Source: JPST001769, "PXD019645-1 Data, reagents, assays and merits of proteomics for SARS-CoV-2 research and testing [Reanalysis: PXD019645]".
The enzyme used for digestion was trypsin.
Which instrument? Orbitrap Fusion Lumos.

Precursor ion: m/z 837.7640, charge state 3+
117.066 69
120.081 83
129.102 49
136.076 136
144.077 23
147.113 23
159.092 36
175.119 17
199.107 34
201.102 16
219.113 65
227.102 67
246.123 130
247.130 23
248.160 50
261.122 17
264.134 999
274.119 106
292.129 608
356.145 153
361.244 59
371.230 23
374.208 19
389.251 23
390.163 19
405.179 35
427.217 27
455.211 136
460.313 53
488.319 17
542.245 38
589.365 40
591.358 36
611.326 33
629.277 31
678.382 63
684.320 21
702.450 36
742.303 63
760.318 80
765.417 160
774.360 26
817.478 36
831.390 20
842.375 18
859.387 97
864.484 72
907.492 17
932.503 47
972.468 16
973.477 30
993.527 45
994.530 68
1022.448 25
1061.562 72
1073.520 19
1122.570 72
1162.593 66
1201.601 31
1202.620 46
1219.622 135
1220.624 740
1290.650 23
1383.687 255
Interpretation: IKEPLYYWQQTEDDLTVTIR [0.90]
Modified residues: none
Chemical formula: C115H175N27O36
Calculated monoisotopic mass: 2510.2693 Da
Error: +0.3 ppm
Intensity explained: 9%
Bond coverage: 11 of 19
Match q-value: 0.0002
Observed mass: 2510.270 Da
Residues whose order the peaks leave open: I1-E3, P4-Y7, W8-Q9, T11-E12, T18-I19
Interpreted peaks: 175.119 is y1, 389.251 is y3, 488.319 is y4, 589.365 is y5, 702.450 is y6, 817.478 is y7, 932.503 is y8, 1162.593 is y10, 1290.650 is y11, 371.230 is b3, 907.492 is b7, 136.076 is Y immonium, 159.092 is W immonium